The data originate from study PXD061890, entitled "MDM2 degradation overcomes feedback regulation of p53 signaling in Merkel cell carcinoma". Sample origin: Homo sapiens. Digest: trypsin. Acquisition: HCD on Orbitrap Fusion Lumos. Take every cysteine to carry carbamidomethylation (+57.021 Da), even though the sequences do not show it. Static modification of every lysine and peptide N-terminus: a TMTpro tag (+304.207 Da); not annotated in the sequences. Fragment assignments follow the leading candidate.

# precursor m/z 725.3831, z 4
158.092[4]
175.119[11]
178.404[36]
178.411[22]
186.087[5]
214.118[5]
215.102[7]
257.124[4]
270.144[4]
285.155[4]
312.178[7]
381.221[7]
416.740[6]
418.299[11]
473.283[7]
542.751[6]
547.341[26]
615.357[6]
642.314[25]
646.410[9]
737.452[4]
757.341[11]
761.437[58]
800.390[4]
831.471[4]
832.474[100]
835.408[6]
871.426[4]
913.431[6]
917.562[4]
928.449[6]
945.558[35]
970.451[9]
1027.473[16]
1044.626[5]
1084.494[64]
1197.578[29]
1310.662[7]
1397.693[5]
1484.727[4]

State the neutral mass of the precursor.
Subtract 1.00728 from the m/z and multiply the result by 4: 2897.503 Da.

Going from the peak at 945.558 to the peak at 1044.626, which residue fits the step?
Observed difference: 99.068. Matching residue: valine (V). Residue mass: 99.068.

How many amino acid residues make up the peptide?
The peptide has 26 residues.

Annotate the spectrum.
y1 175.119 | y2 312.178 | y5 642.314 | y6 757.341 | y8 913.431 | y9 970.451 | y10 1027.473 | y11 1084.494 | y11^2 542.751 | y12 1197.578 | y13 1310.662 | y14 1397.693 | y15 1484.727 | y17^2 835.408 | b1 418.299 | b2 547.341 | b3 646.410 | b4 761.437 | b5 832.474 | b6 945.558 | b7 1044.626 | y1-NH3 158.092 | a6 917.562 | int(NA) 186.087 | int(VN) 214.118 | int(VD) 215.102 | int(NAA) 257.124 | int(VNA) 285.155

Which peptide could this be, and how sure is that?
1. LEVDAIVNAANSSLLGGGGVDGCIHR: 0.99

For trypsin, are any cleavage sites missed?
Missed sites: 0.

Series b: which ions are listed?
b1, b2, b3, b4, b5, b6 and b7.

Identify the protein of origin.
ADP-ribose glycohydrolase MACROD1 (MACROD1, Q9BQ69), residues 164 to 189.

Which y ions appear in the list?
y1, y2, y5, y6, y8, y9, y10, y11, y12, y13, y14, y15 and y17.